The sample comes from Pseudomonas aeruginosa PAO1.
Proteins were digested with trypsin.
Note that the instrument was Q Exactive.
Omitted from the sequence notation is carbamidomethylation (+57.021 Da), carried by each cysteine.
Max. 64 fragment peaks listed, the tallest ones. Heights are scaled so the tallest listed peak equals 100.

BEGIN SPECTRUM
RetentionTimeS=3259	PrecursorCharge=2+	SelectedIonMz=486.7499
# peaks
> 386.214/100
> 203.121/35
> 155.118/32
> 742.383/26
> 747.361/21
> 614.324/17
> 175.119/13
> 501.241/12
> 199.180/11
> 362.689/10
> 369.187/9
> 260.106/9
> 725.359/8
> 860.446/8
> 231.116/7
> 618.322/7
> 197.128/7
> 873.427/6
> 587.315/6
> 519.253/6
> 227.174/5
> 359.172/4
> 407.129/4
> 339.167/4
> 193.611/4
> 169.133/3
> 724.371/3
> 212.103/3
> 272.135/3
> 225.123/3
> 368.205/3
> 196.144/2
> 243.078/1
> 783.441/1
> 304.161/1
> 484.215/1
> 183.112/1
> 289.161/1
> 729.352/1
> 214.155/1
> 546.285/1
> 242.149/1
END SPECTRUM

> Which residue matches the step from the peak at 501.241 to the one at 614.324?
Peak-to-peak difference 113.083; matches leucine or isoleucine (L/I), residue mass 113.084.

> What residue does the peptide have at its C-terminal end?
That is arginine (R).

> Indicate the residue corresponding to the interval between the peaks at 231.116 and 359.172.
The residue matching the gap of 128.056 is glutamine (Q), residue mass 128.059.

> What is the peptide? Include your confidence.
VMQLDPNR (very strong)

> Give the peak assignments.
175.119 -> y_1, 203.121 -> a_2, 212.103 -> int. PN, 214.155 -> int. QL-CO, 231.116 -> b_2, 242.149 -> int. QL, 260.106 -> int. MQ, 272.135 -> y_2-NH3, 289.161 -> y_2, 359.172 -> b_3, 362.689 -> y_6-H2O^2+, 368.205 -> y_3-H2O, 369.187 -> y_3-NH3, 386.214 -> y_3, 484.215 -> y_4-NH3, 501.241 -> y_4, 614.324 -> y_5, 724.371 -> y_6-H2O, 725.359 -> y_6-NH3, 742.383 -> y_6, 873.427 -> y_7

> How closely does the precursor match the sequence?
Theoretical m/z = 486.7502, thus error = -0.6 ppm.